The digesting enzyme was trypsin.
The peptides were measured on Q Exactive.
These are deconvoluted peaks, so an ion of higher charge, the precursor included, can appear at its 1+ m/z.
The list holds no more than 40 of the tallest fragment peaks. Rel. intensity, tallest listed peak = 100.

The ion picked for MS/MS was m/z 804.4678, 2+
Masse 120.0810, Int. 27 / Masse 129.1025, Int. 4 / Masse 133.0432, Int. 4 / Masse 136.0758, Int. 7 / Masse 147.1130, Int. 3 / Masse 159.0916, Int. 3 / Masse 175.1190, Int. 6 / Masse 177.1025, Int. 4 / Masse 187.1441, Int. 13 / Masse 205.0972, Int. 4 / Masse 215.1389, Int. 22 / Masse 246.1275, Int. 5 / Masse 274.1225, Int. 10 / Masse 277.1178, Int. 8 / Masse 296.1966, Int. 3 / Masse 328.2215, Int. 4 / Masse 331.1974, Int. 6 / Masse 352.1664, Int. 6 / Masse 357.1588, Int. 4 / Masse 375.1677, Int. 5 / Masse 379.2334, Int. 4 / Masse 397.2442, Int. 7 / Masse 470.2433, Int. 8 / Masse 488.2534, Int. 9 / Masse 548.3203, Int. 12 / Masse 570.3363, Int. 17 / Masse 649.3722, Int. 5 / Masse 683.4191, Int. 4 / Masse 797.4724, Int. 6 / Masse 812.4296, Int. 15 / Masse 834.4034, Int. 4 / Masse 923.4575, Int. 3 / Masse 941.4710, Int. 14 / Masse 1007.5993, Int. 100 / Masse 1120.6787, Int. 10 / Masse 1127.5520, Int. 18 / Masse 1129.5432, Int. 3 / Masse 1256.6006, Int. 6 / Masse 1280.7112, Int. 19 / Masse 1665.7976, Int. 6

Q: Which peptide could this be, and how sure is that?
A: TLIC(cam)LPLNLPGIQR
Reliability: high

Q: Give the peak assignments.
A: 1007.5993 (y9), 215.1389 (b2), 1280.7112 (y11), 570.3363 (y5), 187.1441 (a2), 274.1225 (int IC(cam)), 1120.6787 (y10), 488.2534 (b4), 470.2433 (b4-H2O), 175.1190 (y1), 246.1275 (int IC(cam)-CO), 683.4191 (y6), 328.2215 (b3), 133.0432 (C(cam) immonium)

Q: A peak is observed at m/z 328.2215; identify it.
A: m/z 328.2215 = b3; the first 3 residues (TLI), charge 1+.